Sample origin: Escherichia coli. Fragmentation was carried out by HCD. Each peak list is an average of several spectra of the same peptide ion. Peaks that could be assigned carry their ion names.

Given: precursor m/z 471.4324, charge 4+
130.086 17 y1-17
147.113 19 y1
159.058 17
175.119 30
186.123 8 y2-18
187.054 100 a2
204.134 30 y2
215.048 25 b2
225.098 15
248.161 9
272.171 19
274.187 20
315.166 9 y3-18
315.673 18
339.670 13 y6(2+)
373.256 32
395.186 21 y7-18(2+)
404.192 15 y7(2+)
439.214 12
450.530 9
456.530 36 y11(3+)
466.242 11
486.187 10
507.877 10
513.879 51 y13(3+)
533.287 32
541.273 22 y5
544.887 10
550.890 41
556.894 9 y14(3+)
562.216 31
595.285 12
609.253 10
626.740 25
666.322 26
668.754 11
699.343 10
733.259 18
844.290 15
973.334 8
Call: C[Pyro-carbamidomethyl]AEGDC[Carbamidomethyl]REDEHAHEGK, probability 99%
Explained intensity: 45%
Organism: Escherichia coli
Residues whose order the peaks leave open: C1-A2, G4-D5, C6-D9, A12-E14